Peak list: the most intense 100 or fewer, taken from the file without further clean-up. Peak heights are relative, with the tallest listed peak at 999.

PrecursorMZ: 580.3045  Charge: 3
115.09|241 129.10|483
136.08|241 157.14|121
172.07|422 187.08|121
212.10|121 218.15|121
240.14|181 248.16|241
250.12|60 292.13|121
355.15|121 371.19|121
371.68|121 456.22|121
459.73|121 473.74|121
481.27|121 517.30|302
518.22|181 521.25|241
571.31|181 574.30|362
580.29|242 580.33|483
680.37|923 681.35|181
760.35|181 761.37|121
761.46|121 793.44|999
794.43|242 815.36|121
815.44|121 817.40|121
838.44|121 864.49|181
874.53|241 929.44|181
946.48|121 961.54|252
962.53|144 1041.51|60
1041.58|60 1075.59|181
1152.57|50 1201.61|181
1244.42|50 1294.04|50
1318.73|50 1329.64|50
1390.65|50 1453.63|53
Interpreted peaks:
y1-H2O	129.10
imm Y	136.08
y2	218.15
b2-H2O	240.14
int GELA	371.19
b8++	473.74
y9++	481.27
y5	517.30
b4-H2O	518.22
prec-H2O+++	574.30
y6	680.37
b6-H2O	760.35
b13++	761.37
y7	793.44
y8	864.49
b8-NH3	929.44
b8	946.48
y9	961.54
y10	1075.59
y12	1318.73
b12-H2O	1390.65
Candidates:
  EKYDKNPALYGELAK (99%)
Theoretical neutral mass: 1737.8938 Da; Mass error: -1.2 ppm; Intensity explained: 52%; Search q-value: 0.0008; Source protein: Carbonic anhydrase (LOC101498889, A0A3Q7K750); Location: 139-153; Observed mass: 1737.892 Da

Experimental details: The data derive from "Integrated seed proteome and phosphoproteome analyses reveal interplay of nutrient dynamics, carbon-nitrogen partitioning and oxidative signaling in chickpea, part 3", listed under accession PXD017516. The sample comes from Cicer arietinum. The protease used was trypsin. Data acquired on TripleTOF 6600.